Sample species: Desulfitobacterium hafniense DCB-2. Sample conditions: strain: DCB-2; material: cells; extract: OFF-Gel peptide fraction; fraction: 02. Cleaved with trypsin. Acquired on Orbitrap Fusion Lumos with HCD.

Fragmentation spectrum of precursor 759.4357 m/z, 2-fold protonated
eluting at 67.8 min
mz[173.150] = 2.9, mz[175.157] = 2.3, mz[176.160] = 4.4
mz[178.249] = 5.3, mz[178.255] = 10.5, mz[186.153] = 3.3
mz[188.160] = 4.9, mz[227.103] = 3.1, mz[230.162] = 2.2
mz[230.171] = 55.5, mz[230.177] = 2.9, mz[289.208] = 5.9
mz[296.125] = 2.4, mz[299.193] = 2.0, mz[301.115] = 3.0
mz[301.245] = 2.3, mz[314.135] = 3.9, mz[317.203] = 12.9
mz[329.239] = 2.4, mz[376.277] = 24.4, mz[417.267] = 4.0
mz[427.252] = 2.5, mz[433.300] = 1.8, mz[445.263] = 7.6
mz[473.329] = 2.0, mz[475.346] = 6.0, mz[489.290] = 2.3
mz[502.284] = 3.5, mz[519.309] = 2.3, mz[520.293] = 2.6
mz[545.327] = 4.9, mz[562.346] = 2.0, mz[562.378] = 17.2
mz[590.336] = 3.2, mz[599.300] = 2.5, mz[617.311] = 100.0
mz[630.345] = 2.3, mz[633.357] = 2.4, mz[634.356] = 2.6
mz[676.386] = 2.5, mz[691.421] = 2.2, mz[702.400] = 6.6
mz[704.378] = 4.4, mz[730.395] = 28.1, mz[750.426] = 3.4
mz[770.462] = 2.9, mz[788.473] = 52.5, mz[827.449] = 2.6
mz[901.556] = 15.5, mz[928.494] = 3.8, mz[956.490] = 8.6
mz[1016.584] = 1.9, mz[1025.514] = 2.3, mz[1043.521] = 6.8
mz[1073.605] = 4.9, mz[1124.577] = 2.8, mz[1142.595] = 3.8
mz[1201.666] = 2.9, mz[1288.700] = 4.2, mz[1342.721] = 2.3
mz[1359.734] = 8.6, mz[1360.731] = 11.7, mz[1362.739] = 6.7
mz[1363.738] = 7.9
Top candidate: [TMT6plex]-SQGDIPESVK[TMT6plex], 0.99
Calculated mass: 1516.8503 Da; Mass error: +4.3 ppm; Intensity explained: 77%; Bonds covered: 9 of 9; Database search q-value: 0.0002; Protein match: Arsenite-activated ATPase ArsA (Dhaf_1189, B8G132); Residues: 468-477; Residues the ladder does not order: none
Identified fragments:
mz[173.150] = 2.9 none, mz[175.157] = 2.3 none, mz[176.160] = 4.4 none
mz[178.249] = 5.3 none, mz[178.255] = 10.5 none, mz[186.153] = 3.3 none
mz[188.160] = 4.9 none, mz[227.103] = 3.1 internal-PE, mz[230.162] = 2.2 none
mz[230.171] = 55.5 whole tag, mz[230.177] = 2.9 none, mz[289.208] = 5.9 a1
mz[296.125] = 2.4 internal-PES-H2O, mz[299.193] = 2.0 none, mz[301.115] = 3.0 internal-QGD
mz[301.245] = 2.3 none, mz[314.135] = 3.9 internal-PES, mz[317.203] = 12.9 b1
mz[329.239] = 2.4 none, mz[376.277] = 24.4 y1, mz[417.267] = 4.0 a2
mz[427.252] = 2.5 b2-H2O, mz[433.300] = 1.8 none, mz[445.263] = 7.6 b2
mz[473.329] = 2.0 none, mz[475.346] = 6.0 y2, mz[489.290] = 2.3 none
mz[502.284] = 3.5 b3, mz[519.309] = 2.3 none, mz[520.293] = 2.6 none
mz[545.327] = 4.9 none, mz[562.346] = 2.0 none, mz[562.378] = 17.2 y3
mz[590.336] = 3.2 none, mz[599.300] = 2.5 b4-H2O, mz[617.311] = 100.0 b4
mz[630.345] = 2.3 none, mz[633.357] = 2.4 none, mz[634.356] = 2.6 none
mz[676.386] = 2.5 none, mz[691.421] = 2.2 y4, mz[702.400] = 6.6 a5
mz[704.378] = 4.4 none, mz[730.395] = 28.1 b5, mz[750.426] = 3.4 parent-H2O^2
mz[770.462] = 2.9 y5-H2O, mz[788.473] = 52.5 y5, mz[827.449] = 2.6 b6
mz[901.556] = 15.5 y6, mz[928.494] = 3.8 a7, mz[956.490] = 8.6 b7
mz[1016.584] = 1.9 y7, mz[1025.514] = 2.3 b8-H2O, mz[1043.521] = 6.8 b8
mz[1073.605] = 4.9 y8, mz[1124.577] = 2.8 b9-H2O, mz[1142.595] = 3.8 b9
mz[1201.666] = 2.9 y9, mz[1288.700] = 4.2 none, mz[1342.721] = 2.3 none
mz[1359.734] = 8.6 none, mz[1360.731] = 11.7 none, mz[1362.739] = 6.7 none
mz[1363.738] = 7.9 none